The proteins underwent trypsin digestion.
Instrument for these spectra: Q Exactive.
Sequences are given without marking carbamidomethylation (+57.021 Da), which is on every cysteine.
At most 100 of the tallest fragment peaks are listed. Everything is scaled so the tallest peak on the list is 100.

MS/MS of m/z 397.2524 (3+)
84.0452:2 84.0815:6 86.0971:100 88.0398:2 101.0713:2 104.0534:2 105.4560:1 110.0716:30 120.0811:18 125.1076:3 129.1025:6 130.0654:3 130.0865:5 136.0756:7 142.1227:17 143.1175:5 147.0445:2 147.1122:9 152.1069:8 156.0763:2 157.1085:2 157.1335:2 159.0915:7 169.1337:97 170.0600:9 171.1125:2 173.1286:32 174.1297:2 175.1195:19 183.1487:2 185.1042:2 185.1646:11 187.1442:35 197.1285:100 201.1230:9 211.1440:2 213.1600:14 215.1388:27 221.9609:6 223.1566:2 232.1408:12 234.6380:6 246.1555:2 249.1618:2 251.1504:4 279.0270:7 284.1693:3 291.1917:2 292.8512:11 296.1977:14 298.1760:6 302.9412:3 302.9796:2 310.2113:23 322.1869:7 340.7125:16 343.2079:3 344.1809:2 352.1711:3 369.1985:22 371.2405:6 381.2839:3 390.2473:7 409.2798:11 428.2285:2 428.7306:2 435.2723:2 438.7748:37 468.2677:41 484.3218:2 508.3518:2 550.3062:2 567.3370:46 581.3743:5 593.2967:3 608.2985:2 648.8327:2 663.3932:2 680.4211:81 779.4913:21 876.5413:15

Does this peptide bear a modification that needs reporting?
No modification to report.

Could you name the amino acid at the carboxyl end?
Arginine, R.

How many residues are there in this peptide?
A total of 11 residues.

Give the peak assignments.
  86.0971 Imm-L/I
  110.0716 Imm-H
  157.1085 y1-H2O
  173.1286 internal TV-CO
  174.1297 internal TV-CO isotope
  175.1195 y1
  185.1042 y3++
  185.1646 internal VL-CO
  187.1442 a2
  197.1285 b2-H2O
  201.1230 internal TV
  213.1600 internal VL
  215.1388 b2
  232.1408 y2
  234.6380 y4++
  284.1693 y5++
  292.8512 y8+++
  296.1977 b3-H2O
  298.1760 internal TVP
  310.2113 internal PVL
  340.7125 y6++
  352.1711 y3-NH3
  369.1985 y3
  390.2473 y7++
  409.2798 internal VPVL
  438.7748 y8++
  468.2677 y4
  508.3518 internal PVLVV
  550.3062 y5-NH3
  567.3370 y5
  663.3932 y6-NH3
  680.4211 y6
  779.4913 y7
  876.5413 y8

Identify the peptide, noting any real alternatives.
LTVPVLVVHGR
Assignment confidence: 99%
Alternative assignments: none